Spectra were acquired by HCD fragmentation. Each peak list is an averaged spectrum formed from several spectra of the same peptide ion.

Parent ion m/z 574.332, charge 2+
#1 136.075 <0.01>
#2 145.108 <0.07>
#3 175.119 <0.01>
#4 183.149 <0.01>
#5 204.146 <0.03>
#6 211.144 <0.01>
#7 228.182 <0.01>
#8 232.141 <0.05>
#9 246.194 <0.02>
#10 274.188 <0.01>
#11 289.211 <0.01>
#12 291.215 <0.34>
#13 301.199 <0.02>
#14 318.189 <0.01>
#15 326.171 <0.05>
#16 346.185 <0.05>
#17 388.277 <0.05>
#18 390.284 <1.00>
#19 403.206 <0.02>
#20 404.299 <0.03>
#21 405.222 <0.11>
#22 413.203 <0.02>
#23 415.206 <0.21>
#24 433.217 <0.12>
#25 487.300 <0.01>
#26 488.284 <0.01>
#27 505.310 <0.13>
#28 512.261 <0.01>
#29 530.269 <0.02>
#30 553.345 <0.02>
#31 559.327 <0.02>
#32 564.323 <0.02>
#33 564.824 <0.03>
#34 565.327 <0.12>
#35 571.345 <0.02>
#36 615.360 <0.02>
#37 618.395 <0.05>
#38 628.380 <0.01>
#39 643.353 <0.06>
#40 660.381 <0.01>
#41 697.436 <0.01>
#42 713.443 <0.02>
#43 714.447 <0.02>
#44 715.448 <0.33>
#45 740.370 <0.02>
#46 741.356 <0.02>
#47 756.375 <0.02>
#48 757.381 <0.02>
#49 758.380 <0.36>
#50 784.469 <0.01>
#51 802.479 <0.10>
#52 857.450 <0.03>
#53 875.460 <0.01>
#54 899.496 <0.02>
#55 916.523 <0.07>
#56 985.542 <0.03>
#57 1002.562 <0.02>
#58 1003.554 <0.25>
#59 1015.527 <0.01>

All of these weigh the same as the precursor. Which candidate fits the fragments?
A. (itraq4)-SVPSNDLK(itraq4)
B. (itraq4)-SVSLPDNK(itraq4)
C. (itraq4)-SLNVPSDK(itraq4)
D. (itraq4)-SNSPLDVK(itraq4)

D: (itraq4)-SNSPLDVK(itraq4).

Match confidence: secure, 99%
Peak assignments:
145.108: cleaved tag
183.149: internal-PL-CO
204.146: a1+
211.144: internal-PL
232.141: b1+
274.188: y1-NH3+
291.215: y1+
318.189: a2+
326.171: internal-PLD
346.185: b2+
390.284: y2+
405.222: a3+
413.203: internal-SPLD
415.206: b3-H2O+
433.217: b3+
487.300: y3-H2O+
488.284: y3-NH3+
505.310: y3+
512.261: b4-H2O+
530.269: b4+
565.327: p-H2O++
615.360: a5+
618.395: y4+
643.353: b5+
697.436: y5-H2O+
715.448: y5+
740.370: b6-H2O+
741.356: b6-NH3+
758.380: b6+
784.469: y6-H2O+
802.479: y6+
857.450: b7+
899.496: y7-NH3+
916.523: y7+